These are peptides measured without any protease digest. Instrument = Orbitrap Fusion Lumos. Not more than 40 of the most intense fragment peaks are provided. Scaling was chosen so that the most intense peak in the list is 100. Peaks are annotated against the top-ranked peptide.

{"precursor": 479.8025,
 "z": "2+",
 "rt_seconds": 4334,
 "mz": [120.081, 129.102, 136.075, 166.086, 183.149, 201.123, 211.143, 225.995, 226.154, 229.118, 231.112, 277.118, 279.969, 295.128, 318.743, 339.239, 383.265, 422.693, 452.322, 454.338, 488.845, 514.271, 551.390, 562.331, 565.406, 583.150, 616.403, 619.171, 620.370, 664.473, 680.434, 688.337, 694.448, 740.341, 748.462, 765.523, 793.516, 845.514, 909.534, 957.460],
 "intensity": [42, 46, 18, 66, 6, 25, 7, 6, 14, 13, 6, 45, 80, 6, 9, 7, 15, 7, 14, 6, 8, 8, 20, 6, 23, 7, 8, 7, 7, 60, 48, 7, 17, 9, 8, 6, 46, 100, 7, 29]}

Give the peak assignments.
Imm-F	120.081
y(1)	166.086
a(2)	183.149
VE-CO internal	201.123
b(2)	211.143
PK internal	226.154
VE internal	229.118
y(2)-H2O	277.118
y(2)	295.128
b(3)	339.239
b(4)	452.322
KLLV internal	454.338
PKLLV internal	551.390
b(5)	565.406
y(5)	620.370
b(6)	664.473
PKLLVE internal	680.434
y(6)	748.462
a(7)	765.523
b(7)	793.516
y(7)	845.514

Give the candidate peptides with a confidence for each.
LPKLLVEF
Est. probability: 99%

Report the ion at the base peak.
The m/z 845.514 peak is y(7), meaning the last 7 residues (PKLLVEF), charge 1+.

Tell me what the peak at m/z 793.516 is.
You are looking at b(7) at m/z 793.516, which corresponds to the first 7 residues (LPKLLVE), charge 1+.

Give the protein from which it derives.
ATP-dependent RNA helicase DDX54 (DDX54, Q8TDD1), residues 281 to 288.